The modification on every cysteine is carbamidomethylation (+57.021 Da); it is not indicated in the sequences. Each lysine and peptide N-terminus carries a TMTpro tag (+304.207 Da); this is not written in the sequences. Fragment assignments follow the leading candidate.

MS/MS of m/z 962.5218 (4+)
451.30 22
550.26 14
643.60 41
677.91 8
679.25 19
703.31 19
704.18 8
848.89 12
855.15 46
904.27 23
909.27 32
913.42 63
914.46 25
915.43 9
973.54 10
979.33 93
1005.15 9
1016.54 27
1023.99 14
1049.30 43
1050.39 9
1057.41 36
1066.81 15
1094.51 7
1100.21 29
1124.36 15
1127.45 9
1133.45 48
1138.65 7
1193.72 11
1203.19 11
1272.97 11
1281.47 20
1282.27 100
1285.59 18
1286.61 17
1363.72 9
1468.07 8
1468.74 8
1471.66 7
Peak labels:
451.30,y1
550.26,y2
677.91,y13^3
679.25,y3
703.31,b4
704.18,b4 M+1
855.15,y18^3
909.27,b14^2
913.42,b6
914.46,b6 M+1
1016.54,y13^2 or y22^3
1066.81,y14^2
1124.36,y15^2
1138.65,b8
1281.47,y18^2
1285.59,b9
1286.61,b9 M+1
1363.72,b19^2
1468.07,y21^2
1471.66,b21^2
Ranked matches:
* AEPTPLPQFPFADTPDTYKSEAGVEVK - 90%
Molecular formula: C158[13C]21H275N33[15N]6O53
Explained intensity: 43%
Observed mass: 3846.058 Da
Order not shown by the fragments: A1-T4, P5-L6, P7-Q8, P10-A12, P15-K19, S20-E21, A22-V24

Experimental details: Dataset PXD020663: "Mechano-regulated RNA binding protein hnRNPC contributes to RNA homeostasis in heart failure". The analysed material came from Homo sapiens. Digestion: trypsin. Fragmentation was carried out by CID, with Orbitrap Fusion Lumos as the instrument. Expect fragment mass errors of up to 0.5 m/z.